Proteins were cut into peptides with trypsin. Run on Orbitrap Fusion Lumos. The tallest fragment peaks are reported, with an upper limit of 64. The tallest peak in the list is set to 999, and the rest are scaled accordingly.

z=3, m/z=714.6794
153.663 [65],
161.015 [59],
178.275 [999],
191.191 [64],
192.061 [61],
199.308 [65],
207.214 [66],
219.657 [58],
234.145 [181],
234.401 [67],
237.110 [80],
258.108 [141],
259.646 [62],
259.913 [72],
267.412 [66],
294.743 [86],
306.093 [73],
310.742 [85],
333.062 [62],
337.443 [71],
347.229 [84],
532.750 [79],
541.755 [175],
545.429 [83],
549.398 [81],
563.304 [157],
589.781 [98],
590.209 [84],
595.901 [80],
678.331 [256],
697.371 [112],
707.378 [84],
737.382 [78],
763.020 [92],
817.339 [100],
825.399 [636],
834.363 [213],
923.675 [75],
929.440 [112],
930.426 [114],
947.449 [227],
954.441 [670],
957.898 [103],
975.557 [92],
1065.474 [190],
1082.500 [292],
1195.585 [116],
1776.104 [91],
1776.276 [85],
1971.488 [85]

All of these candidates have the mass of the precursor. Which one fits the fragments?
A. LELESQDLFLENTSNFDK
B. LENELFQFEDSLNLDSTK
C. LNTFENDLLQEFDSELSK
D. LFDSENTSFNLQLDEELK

LNTFENDLLQEFDSELSK, listed as C. Count the b and y ions that match: 0 for A, 1 for B, 11 for C and 1 for D.

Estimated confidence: 99%
What each peak is:
954.441 y8
825.399 y7
1082.500 y9
678.331 y6
947.449 b8
834.363 b7
1065.474 y9-17
234.145 y2
541.755 y9^2
563.304 y5
258.108 internal QE
1195.585 y10
930.426 b8-17
929.440 b8-18
817.339 b7-17
589.781 y10-17^2
347.229 y3
532.750 y9-18^2